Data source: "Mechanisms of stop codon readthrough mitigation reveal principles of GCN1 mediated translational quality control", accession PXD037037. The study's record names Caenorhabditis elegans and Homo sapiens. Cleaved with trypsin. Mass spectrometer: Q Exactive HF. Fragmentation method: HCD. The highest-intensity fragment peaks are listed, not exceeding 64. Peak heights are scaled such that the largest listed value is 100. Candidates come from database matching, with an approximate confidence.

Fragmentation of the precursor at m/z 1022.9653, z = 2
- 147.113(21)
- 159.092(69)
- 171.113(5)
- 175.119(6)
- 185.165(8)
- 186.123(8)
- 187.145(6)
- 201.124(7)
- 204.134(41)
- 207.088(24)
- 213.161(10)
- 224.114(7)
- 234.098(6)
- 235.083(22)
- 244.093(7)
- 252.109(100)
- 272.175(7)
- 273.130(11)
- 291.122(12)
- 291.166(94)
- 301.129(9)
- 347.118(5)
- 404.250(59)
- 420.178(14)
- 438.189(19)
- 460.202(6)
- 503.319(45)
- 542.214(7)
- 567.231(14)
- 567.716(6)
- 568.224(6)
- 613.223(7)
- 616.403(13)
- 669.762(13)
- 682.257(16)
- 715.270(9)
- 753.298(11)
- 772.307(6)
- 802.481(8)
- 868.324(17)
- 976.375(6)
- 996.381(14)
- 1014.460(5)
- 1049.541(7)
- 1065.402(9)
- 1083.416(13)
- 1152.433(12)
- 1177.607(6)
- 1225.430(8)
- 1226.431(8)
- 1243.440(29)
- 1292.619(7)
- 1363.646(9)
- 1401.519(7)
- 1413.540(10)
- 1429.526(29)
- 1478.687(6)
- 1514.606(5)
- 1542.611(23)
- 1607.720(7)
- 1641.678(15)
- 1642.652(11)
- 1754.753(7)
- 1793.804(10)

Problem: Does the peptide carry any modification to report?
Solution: Yes. To be listed: carbamidomethylation on C10.

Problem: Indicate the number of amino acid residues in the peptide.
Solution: Its length is 17 residues.

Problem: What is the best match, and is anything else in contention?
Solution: HNWEDADQSC[+57.0215]WIVISGK, 0.99

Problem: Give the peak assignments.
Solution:
147.113	y1
159.092	Imm-W
185.165	int(IV-CO)
186.123	y2-H2O
201.124	int(IS)
204.134	y2
213.161	int(IV)
224.114	a2
234.098	b2-H2O
235.083	b2-NH3
244.093	int(DQ)
252.109	b2
291.166	y3
301.129	int(NW)
347.118	int(C[+57.0215]W)
404.250	y4
420.178	b3-H2O
438.189	b3
460.202	int(C[+57.0215]WI)
503.319	y5
542.214	b9++
567.231	b4
613.223	b10-H2O++
616.403	y6
682.257	b5
715.270	b11++
753.298	b6
802.481	y7
868.324	b7
996.381	b8
1014.460	parent-NH3++
1049.541	y9
1065.402	b9-H2O
1083.416	b9
1177.607	y10
1225.430	b10-H2O
1226.431	b10-NH3
1243.440	b10
1292.619	y11
1401.519	a11
1429.526	b11
1478.687	y13
1514.606	a12
1542.611	b12
1607.720	y14
1641.678	b13
1754.753	b14
1793.804	y15

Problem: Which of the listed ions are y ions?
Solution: y1, y2, y3, y4, y5, y6, y7, y9, y10, y11, y13, y14 and y15.

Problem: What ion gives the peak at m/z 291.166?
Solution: The peak at m/z 291.166 is y3: the last 3 residues (SGK), charge 1+.